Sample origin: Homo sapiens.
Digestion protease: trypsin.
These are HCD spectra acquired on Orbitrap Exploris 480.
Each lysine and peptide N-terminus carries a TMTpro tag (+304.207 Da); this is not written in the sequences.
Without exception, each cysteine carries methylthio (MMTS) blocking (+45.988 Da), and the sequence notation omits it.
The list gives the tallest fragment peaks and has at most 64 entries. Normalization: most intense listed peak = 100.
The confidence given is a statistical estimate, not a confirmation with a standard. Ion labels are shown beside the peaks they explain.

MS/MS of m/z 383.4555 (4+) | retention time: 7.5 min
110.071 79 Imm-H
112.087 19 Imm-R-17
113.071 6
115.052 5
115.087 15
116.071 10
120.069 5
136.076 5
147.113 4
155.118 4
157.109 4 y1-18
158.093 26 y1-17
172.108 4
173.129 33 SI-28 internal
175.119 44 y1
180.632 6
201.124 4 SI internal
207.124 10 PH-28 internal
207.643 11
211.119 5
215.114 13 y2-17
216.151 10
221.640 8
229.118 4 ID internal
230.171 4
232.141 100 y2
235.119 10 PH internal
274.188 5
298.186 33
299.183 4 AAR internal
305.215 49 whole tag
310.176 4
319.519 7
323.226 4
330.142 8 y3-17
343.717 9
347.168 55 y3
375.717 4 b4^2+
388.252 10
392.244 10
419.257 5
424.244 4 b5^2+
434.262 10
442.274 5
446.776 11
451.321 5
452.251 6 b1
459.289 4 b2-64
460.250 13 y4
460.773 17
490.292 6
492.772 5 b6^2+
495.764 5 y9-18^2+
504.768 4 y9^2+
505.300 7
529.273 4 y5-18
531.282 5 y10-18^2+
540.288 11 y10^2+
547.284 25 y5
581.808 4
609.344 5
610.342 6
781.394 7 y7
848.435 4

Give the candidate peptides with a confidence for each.
M[+15.9949]AARPHSIDGR, 99%